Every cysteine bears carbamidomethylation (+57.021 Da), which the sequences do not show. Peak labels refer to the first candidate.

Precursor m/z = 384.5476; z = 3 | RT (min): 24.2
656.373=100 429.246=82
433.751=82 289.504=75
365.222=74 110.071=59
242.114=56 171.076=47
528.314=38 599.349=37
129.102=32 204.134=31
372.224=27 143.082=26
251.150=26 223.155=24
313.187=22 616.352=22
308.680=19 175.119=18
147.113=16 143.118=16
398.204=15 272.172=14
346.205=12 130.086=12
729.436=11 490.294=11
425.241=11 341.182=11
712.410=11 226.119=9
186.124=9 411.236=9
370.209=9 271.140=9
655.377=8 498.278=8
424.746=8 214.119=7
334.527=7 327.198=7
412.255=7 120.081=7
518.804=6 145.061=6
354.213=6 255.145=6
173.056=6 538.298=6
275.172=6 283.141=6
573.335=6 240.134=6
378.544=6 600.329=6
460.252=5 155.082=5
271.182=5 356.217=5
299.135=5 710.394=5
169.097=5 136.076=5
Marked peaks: 110.071 -> immonium H; 145.061 -> a2; 173.056 -> b2; 175.119 -> y1; 255.145 -> y2-NH3; 272.172 -> y2; 289.504 -> y7³⁺; 308.680 -> y5²⁺; 327.198 -> y8³⁺; 346.205 -> y9³⁺; 356.217 -> y6-H2O²⁺; 365.222 -> y6²⁺; 378.544 -> precursor-H2O³⁺; 424.746 -> y7-H2O²⁺; 425.241 -> y7-NH3²⁺; 433.751 -> y7²⁺; 490.294 -> y8²⁺; 498.278 -> y4-NH3; 518.804 -> y9²⁺; 616.352 -> y5; 712.410 -> y6-NH3; 729.436 -> y6
Assignment: DGLHLTSRPR
Confidence: 0.99
Formula: C48H82N18O15
Monoisotopic mass: 1150.6207 Da
Share of listed intensity explained: 38%
Bonds covered: 7 of 9
From protein: Inhibin beta E chain (INHBE, P58166)
Protein positions: 53-62

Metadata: Species: Homo sapiens. Peptides were generated by digestion with trypsin. Run on Orbitrap Fusion Lumos, fragmented with HCD.